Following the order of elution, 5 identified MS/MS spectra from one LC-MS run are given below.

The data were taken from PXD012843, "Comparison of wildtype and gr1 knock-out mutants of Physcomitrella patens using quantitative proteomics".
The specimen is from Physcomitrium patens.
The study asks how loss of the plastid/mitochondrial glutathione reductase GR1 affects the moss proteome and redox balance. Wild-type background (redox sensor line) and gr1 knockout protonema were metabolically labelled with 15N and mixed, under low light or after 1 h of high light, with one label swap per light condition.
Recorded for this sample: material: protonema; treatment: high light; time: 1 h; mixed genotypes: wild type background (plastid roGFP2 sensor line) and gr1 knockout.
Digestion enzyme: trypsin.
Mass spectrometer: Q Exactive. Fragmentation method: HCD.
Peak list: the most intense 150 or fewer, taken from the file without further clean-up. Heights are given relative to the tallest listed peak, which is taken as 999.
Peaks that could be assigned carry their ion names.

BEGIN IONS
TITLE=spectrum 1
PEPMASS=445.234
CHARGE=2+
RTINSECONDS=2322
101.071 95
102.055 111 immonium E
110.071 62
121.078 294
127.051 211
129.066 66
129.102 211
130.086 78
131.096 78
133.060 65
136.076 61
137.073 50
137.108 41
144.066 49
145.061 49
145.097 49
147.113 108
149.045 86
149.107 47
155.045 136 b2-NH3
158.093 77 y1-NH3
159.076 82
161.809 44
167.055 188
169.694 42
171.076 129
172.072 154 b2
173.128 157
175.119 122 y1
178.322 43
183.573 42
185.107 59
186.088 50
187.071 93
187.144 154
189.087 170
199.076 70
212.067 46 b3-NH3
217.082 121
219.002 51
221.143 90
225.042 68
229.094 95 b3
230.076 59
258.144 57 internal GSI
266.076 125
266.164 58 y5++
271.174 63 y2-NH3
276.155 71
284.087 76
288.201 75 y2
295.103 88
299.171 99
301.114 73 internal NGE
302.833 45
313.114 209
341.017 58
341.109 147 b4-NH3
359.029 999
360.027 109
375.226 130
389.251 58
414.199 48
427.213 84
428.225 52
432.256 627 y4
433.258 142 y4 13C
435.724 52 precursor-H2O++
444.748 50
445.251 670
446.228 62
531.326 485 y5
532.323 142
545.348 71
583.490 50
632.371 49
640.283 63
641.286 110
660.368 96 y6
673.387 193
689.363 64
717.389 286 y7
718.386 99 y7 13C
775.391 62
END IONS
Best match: GNGEVGSIR selected as M+1
Confidence: confident
Matched intensity: 29%
Residues the ladder does not order: G1-N2, G6-S7

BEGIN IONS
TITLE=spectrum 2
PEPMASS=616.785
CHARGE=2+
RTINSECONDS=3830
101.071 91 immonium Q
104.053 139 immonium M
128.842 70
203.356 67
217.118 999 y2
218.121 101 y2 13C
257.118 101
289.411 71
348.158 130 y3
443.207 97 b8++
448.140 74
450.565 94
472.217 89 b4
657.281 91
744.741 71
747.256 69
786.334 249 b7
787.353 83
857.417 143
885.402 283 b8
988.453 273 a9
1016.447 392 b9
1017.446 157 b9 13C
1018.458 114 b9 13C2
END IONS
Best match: AREDGEQVMPT
Confidence: probable
Matched intensity: 77%
Specificity: one end was not made by the enzyme
Residues the ladder does not order: A1-D4, G5-Q7, P10-T11

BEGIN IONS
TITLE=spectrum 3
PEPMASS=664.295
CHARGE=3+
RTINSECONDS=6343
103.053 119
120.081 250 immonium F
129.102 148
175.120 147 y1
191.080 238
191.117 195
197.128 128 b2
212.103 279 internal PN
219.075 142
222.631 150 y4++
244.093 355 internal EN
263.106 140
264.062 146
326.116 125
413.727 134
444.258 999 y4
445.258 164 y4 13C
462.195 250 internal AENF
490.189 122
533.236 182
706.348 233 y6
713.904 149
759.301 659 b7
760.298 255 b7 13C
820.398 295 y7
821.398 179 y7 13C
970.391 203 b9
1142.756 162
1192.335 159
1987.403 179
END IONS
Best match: VPEGC[Carbamidomethyl]TDPNAENFDPTAR selected as M+1
Confidence: probable
Matched intensity: 66%
Residues the ladder does not order: V1-P2, E3-D7, P8-N9, A10-E11, F13-D14, P15-A17

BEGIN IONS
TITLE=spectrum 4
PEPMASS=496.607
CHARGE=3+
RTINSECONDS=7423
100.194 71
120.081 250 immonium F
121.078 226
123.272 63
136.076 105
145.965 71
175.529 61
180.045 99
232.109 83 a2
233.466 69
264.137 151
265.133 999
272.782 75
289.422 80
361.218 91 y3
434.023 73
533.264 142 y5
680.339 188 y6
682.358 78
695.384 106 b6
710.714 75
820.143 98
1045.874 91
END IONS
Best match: C[Carbamidomethyl]VKPPIIFGDVSR
Confidence: probable
Matched intensity: 26%
Residues the ladder does not order: C1-I6, G9-D10, V11-R13

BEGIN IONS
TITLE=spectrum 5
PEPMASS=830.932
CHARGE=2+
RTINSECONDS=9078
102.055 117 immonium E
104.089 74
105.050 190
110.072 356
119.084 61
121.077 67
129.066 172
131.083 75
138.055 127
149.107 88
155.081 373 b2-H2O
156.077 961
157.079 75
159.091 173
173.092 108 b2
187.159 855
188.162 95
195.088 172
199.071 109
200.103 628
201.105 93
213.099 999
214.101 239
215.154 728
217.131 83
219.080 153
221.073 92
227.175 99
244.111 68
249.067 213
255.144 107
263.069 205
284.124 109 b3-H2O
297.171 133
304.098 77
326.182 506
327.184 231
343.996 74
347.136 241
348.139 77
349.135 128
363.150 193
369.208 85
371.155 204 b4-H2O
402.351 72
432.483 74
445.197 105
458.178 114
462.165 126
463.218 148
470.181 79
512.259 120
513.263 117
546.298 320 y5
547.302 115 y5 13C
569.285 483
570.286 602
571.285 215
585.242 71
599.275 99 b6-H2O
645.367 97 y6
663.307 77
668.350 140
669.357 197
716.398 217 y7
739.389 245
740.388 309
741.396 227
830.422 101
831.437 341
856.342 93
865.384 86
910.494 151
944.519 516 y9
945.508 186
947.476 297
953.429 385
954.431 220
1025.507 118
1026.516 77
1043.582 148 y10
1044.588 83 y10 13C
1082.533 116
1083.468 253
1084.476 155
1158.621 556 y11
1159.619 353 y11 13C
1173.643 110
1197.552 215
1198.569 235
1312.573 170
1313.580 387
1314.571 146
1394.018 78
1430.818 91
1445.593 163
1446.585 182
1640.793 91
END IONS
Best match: ATESIDVLDAVGSNIR selected as M+1
Confidence: probable
Matched intensity: 17%
Residues the ladder does not order: A1-T2, E3-I5, L8-D9, G12-R16